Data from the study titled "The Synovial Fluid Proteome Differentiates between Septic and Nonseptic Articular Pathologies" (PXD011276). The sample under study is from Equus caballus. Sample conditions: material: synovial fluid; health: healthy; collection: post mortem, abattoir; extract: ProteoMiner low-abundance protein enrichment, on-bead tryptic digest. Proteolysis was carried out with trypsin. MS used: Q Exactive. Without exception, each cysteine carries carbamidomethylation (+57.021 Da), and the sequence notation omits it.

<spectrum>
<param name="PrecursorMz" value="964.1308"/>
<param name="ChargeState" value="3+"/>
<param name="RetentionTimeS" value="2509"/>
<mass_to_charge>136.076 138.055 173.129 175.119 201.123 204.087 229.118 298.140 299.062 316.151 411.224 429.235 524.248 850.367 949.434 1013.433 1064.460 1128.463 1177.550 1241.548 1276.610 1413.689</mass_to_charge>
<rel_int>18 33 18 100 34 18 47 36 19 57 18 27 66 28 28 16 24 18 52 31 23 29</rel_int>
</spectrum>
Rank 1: IDSLLENDRQQTHVLDVM(ox)QDSFDR
Conf.: probable, 90%
Other candidates: none
Modified residues: oxidation on M18; Elemental formula: C120H192N36O45S; Error: +4.9 ppm; Backbone bonds with an ion: 9 of 23; Organism: Equus caballus; Precursor neutral mass: 2889.371 Da; Order not shown by the fragments: I1-D2, L5-T12, H13-V14, V17-D20, S21-D23
Matched peaks:
* 175.12 = y1
* 524.25 = y4
* 1013.43 = y8
* 1128.46 = y9
* 1241.55 = y10
* 229.12 = b2
* 316.15 = b3
* 429.24 = b4
* 1413.69 = b12
* 850.37 = y7-CH4SO
* 949.43 = y8-CH4SO
* 1064.46 = y9-CH4SO
* 1177.55 = y10-CH4SO
* 1276.61 = y11-CH4SO
* 298.14 = b3-H2O
* 411.22 = b4-H2O
* 201.12 = a2